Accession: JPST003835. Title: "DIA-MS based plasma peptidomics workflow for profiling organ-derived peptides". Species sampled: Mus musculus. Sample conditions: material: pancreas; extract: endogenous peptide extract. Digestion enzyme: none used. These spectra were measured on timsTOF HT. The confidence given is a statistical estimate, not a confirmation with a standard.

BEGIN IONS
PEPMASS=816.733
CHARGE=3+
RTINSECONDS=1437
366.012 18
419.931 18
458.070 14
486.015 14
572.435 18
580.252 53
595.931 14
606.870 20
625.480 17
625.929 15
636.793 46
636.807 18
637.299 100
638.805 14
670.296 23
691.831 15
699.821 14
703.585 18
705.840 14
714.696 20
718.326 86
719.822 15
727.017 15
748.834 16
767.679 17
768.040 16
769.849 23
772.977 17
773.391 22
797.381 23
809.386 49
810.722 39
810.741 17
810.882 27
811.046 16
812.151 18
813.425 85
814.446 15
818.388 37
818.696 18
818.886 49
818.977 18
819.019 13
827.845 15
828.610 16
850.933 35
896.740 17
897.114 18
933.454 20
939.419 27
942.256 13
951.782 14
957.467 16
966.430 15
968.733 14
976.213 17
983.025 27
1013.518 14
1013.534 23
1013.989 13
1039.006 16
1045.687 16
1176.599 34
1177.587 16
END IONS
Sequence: [+42.0106]-SGGKYVDSEGHLYTVPIREQGN (good, 90%)
Intensity explained: 36%; Cleavages seen: 6 of 21; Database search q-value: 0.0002; Protein: Caveolin-1 (Cav1, P49817); Position in protein: 2-23; Neutral mass: 2447.177 Da; Order taken from the database: S1-K4, V6-H11, T14-V15, P16-N22
Peak labels:
y7+: 813.425
y9+: 1013.534
y10+: 1176.599
y17++: 957.467
y18++: 1039.006
b11++: 580.252
b12++: 636.793
b13++: 718.326
b15++: 818.388
b15-H2O++: 809.386
precursor-H2O+++: 810.722
precursor-NH3+++: 811.046
b15++ iso1: 818.886